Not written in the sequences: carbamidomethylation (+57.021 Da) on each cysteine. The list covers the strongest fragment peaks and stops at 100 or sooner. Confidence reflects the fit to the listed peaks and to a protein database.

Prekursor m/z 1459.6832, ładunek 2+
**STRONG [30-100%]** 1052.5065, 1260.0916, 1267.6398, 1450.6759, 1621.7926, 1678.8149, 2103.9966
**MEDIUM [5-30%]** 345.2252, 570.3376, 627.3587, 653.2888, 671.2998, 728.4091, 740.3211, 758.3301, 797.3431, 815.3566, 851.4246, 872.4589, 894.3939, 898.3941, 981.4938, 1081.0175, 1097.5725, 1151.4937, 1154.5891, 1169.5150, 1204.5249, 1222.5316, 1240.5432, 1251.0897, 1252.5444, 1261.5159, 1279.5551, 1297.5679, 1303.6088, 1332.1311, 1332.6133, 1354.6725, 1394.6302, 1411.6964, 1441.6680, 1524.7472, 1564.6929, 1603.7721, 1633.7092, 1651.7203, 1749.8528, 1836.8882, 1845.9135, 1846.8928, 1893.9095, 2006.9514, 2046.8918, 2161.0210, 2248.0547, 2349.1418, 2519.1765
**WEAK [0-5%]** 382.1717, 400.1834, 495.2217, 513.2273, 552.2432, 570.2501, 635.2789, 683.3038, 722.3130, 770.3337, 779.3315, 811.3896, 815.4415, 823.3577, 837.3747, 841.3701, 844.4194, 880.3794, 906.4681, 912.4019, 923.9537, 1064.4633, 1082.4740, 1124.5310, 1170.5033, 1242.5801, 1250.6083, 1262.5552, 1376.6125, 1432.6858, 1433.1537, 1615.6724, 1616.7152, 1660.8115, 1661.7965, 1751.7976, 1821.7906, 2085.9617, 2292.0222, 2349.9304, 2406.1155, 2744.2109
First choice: GPTGSP[+15.9949]GTSGPP[+15.9949]GSAGPP[+15.9949]GSP[+15.9949]GPQGSTGPQGIR, 0.90
Mods: oxidation on P6, oxidation on P12, oxidation on P18 and oxidation on P21
Calculated mass: 2917.3438 Da
Error: +2.7 ppm
Share of listed intensity explained: 85%
Bond coverage: 27 of 32
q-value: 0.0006
Protein match: Collagen alpha-2(V) chain (COL5A2, P05997)
Location: 432-464
Organism: Homo sapiens
Measured neutral mass: 2917.352 Da
Labelled peaks: 1267.64 (y13); 1678.81 (y18); 1621.79 (y17); 1260.09 (y28++); 1052.51 (y23++); 2104.00 (y23); 1450.68 (precursor-H2O++); 2161.02 (y24); 1749.85 (y19); 1651.72 (b20); 1297.57 (b16); 1524.75 (y16); 872.46 (y9); 627.36 (y6); 1240.54 (b15); 2248.05 (y25); 2006.95 (y22); 1633.71 (b20-H2O); 1097.57 (y11); 1222.53 (b15-H2O); 1354.67 (y14); 1081.02 (y24++); 1279.56 (b16-H2O); 797.34 (b10-H2O); 728.41 (y7); 570.34 (y5); 1251.09 (y28-H2O++); 1836.89 (y20); 1411.70 (y15); 345.23 (y3); 740.32 (b9-H2O); 653.29 (b8-H2O); 1169.52 (b14); 1893.91 (y21); 1154.59 (y12); 758.33 (b9); 815.36 (b10); 1303.61 (y29++); 1151.49 (b14-H2O); 2519.18 (y28); 1332.13 (y30++); 894.39 (b11-H2O); 671.30 (b8); 1564.69 (b19); 1603.77 (y17-H2O); 2046.89 (b24); 1394.63 (b17); 815.44 (y8); 2406.12 (y27); 811.39 (y17++); 1082.47 (b13); 400.18 (b5); 1250.61 (y13-NH3); 1821.79 (b22); 2744.21 (b32); 1376.61 (b17-H2O); 1661.80 (y18-NH3); 382.17 (b5-H2O); 912.40 (b11); 1064.46 (b13-H2O); 495.22 (b6-H2O); 1660.81 (y18-H2O); 552.24 (b7-H2O); 1124.53 (y25++); 513.23 (b6); 2292.02 (b27); 570.25 (b7)

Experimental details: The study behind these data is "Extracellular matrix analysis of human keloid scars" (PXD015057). The specimen is from Homo sapiens. Recorded for this sample: material: dermis (de-epithelialized skin); extract: 4 M guanidine hydrochloride (integral ECM fraction). The digestion used trypsin. Instrument | Q Exactive.